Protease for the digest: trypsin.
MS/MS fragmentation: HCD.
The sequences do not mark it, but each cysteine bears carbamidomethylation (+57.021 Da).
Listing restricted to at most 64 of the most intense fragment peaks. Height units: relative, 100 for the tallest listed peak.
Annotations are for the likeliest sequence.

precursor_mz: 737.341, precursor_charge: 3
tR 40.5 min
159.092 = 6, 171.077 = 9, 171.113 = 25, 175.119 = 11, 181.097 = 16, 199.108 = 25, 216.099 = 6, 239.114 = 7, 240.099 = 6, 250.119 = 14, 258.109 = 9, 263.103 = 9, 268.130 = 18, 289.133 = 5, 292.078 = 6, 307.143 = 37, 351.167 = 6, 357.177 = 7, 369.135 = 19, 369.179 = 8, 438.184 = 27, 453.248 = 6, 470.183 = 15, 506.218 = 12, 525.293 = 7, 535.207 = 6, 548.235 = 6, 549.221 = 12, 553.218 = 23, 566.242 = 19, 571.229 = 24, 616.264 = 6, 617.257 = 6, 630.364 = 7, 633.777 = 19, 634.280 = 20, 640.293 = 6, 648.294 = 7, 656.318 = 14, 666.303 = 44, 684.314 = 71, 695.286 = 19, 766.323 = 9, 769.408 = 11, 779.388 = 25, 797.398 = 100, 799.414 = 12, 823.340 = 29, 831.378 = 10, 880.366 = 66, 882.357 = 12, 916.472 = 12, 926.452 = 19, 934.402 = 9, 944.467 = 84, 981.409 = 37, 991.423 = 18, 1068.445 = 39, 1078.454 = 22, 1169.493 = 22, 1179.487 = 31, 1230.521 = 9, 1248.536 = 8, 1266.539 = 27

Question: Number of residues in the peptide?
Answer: It has 20 residues.

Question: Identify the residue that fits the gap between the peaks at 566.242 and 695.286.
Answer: The gap comes to 129.044. The residue that fits is glutamate (E), residue mass 129.043.

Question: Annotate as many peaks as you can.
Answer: {"b7+": 797.398, "b8+": 944.467, "b6+": 684.314, "y8+": 880.366, "b6-H2O+": 666.303, "y10+": 1068.445, "y2+": 307.143, "y9+": 981.409, "y7+": 823.340, "y12+": 1266.539, "y3+": 438.184, "PT internal": 199.108, "PT-CO internal": 171.113, "b7-H2O+": 779.388, "b5+": 571.229, "b5-H2O+": 553.218, "y11+": 1169.493, "y12++ isotope": 634.280, "b8-H2O+": 926.452, "y4+": 566.242, "b3+": 369.135, "y5+": 695.286, "y12++": 633.777, "PT-H2O internal": 181.097, "b4+": 470.183, "a6+": 656.318, "a8+": 916.472, "y4-NH3+": 549.221, "a7+": 769.408, "y6+": 766.323, "EQ internal": 258.109, "y12-H2O+": 1248.536, "HT internal": 239.114, "EQ-H2O internal": 240.099, "HTTL internal": 453.248, "y4-H2O+": 548.235, "MC internal": 292.078, "TGG internal": 216.099, "y2-H2O+": 289.133}

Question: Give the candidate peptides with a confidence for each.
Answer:
1. CAHTTLLFPTSTGGAEQMCK: very strong, 99%

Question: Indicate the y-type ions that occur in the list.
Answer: y2, y3, y4, y5, y6, y7, y8, y9, y10, y11 and y12.

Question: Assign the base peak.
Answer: Ion b7+ is the peak at m/z 797.398: the first 7 residues (CAHTTLL), charge 1+.

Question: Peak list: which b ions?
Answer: b3, b4, b5, b6, b7 and b8.

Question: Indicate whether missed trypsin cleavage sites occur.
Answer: There are none.